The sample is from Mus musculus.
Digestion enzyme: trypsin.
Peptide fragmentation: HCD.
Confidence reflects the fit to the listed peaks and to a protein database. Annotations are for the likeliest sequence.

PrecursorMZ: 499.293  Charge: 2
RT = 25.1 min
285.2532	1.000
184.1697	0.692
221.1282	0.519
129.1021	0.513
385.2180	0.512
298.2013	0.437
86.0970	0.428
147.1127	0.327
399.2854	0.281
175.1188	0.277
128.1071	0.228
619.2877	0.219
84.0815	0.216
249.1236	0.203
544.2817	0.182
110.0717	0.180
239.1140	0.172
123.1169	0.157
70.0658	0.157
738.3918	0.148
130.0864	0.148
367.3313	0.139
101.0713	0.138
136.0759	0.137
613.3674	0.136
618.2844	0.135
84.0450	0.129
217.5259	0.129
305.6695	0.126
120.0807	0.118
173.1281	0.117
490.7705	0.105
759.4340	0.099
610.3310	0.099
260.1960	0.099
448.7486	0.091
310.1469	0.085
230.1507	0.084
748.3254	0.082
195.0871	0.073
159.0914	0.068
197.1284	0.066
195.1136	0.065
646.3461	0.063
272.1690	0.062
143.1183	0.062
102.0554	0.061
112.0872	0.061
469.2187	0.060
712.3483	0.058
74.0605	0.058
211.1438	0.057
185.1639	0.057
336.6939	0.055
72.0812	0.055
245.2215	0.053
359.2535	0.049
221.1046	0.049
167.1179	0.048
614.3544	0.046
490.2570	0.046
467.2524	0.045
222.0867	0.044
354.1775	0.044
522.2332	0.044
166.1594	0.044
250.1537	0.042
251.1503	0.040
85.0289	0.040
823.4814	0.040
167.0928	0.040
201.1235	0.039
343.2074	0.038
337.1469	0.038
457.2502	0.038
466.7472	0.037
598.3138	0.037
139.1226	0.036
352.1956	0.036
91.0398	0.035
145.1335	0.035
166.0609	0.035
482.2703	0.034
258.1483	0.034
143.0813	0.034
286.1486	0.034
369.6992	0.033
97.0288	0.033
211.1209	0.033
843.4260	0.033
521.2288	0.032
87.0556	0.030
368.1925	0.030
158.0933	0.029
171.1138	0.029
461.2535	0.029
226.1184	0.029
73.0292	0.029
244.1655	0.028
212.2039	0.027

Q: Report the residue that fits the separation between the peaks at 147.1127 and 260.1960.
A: Here the gap is 113.0833, a match for leucine or isoleucine (L/I) with its residue mass of 113.0841.

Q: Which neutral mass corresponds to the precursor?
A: By the relation M = (m/z − 1.00728) × 2, M is 996.571 Da.

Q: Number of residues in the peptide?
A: The peptide is 8 residues long.

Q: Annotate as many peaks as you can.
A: 147.1127 is y1 +K; 260.1960 is y2 +I; 613.3674 is y5 +PQQ; 385.2180 is b3 +RLD; 482.2703 is b4 +P; 610.3310 is b5 +Q; 305.6695 is b5++; 738.3918 is b6 +Q; 369.6992 is b6++; 129.1021 is y1-H2O; 130.0864 is y1-NH3; 368.1925 is b3-NH3; 354.1775 is int PQQ; 70.0658 is imm P; 84.0450 is imm Q-NH3; 84.0815 is imm K-NH3; 86.0970 is imm L/I; 101.0713 is imm Q; 112.0872 is imm R-NH3

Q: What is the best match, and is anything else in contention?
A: RLDPQQIK, 0.90